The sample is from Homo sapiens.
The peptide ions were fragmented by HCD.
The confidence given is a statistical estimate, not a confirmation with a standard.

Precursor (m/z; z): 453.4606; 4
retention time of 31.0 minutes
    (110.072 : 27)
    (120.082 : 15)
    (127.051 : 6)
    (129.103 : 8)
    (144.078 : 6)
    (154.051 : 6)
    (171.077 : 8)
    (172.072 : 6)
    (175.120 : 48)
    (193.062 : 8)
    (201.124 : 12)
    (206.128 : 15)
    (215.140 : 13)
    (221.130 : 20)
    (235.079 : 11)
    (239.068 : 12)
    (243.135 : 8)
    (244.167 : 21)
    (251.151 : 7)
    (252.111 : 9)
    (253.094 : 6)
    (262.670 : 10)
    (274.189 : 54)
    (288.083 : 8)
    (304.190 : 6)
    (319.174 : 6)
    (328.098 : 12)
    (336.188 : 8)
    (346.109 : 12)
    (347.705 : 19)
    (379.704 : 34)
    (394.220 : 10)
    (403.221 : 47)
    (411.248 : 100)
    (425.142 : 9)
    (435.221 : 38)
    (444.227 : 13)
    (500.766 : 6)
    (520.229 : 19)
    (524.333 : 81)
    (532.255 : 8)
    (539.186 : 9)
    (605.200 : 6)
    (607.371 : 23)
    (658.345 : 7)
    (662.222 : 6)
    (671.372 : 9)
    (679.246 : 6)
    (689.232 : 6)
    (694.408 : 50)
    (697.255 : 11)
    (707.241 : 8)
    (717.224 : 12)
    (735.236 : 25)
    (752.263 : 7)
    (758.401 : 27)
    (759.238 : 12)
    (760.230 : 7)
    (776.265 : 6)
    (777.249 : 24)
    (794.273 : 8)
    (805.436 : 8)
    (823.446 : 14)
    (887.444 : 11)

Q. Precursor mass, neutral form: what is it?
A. (m/z − 1.00728) × 4 = 1809.813 Da.

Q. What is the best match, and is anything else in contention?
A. NGTNHDGDIESM[Oxidation]LHVR, probability 99%

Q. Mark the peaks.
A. 110.072 (imm H), 144.078 (a_2), 172.072 (b_2), 175.120 (y_1), 206.128 (y_3 2+), 215.140 (internal IE-CO), 243.135 (internal IE), 251.151 (internal LH), 252.111 (internal NH), 253.094 (internal HD), 262.670 (y_4 2+), 274.189 (y_2), 288.083 (internal DGD), 304.190 (y_5-CH4SO 2+), 336.188 (y_5 2+), 347.705 (y_6-CH4SO 2+), 379.704 (y_6 2+), 394.220 (y_3-NH3), 411.248 (y_3), 425.142 (internal HDGD), 435.221 (y_7-H2O 2+), 444.227 (y_7 2+), 500.766 (y_8 2+), 524.333 (y_4), 607.371 (y_5-CH4SO), 671.372 (y_5), 679.246 (b_7-NH3), 694.408 (y_6-CH4SO), 758.401 (y_6), 794.273 (b_8-NH3), 823.446 (y_7-CH4SO), 887.444 (y_7)

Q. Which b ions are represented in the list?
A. b2.

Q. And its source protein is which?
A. Raftlin-2 (RFTN2, Q52LD8), residues 172 to 187.

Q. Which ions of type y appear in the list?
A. y1, y2, y3, y4, y5, y6, y7 and y8.

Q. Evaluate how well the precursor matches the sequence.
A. Against the calculated m/z of 453.4589, the error is +3.8 ppm.